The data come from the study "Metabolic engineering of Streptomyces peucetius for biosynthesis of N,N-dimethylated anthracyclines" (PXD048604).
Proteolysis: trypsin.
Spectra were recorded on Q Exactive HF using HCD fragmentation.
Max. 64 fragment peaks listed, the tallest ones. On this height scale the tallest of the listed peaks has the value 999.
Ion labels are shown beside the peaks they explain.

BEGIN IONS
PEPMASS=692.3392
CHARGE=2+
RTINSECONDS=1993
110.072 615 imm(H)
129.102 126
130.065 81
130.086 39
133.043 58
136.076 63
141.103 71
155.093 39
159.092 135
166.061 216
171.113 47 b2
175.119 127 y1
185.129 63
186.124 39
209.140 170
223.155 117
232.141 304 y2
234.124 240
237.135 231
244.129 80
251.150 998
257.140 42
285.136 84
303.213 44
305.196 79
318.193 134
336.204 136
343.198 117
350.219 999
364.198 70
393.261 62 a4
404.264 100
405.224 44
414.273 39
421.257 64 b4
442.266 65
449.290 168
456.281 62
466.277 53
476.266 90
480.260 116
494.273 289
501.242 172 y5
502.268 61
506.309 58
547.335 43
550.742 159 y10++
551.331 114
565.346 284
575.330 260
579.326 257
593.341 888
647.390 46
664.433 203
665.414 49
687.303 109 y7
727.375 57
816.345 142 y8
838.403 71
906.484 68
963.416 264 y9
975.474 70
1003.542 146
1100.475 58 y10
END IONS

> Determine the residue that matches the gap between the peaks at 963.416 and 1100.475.
A gap of 137.059 fits histidine (H), residue mass 137.059.

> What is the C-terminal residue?
Arginine (R).

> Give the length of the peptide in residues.
13 residues long.

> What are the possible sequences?
1. VAIHFEGEPGDGR	99%

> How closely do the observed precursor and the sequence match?
That is an error of +4.3 ppm, since the calculated m/z is 692.3362.

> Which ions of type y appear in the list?
y1, y2, y5, y7, y8, y9 and y10.